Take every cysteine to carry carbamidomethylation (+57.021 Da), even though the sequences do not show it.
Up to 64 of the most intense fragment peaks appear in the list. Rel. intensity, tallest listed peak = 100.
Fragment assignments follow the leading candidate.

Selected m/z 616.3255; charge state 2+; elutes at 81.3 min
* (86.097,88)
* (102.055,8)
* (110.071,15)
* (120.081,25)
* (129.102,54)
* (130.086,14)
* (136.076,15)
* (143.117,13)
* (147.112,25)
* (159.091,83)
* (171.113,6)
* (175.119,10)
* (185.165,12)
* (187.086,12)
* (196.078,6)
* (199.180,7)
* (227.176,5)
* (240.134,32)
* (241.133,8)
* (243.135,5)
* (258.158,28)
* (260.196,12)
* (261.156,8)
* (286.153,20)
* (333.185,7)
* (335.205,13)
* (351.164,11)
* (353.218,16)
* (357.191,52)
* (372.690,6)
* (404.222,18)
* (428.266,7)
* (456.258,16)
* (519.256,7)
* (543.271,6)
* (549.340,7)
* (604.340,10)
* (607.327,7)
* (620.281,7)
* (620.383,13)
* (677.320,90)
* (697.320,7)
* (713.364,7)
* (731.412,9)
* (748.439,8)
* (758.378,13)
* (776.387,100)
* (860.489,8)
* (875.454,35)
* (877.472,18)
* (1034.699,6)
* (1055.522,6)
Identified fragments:
mz,ion
175.119,y1
333.185,y3
404.222,y4
519.256,y5
677.320,y7
776.387,y8
875.454,y9
171.113,b2
357.191,b3
456.258,b4
758.378,y8-H2O
143.117,a2
428.266,a4
607.327,precursor-H2O++
258.158,int WV-CO
286.153,int WV
86.097,immonium L/I
159.091,immonium W
Proposed peptide: GIWVVGTDASAR (very strong, 99%)
Molecular formula: C54H86N16O17
Mass error: +0.6 ppm
Protein: 23S rRNA methyltransferase (BATR1942_19090, A0ABM5M3K7)
Position in protein: 170-181
Residues whose order the peaks leave open: G1-I2, G6-T7, S10-A11

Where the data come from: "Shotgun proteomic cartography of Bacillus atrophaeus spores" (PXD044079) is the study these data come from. The origin of the sample is Bacillus atrophaeus ATCC 9372. Sample conditions: strain: ATCC 9372; material: spores; extract: SDS-PAGE single band, trypsin digest. The proteins had been digested by trypsin. The instrument used was Q Exactive HF.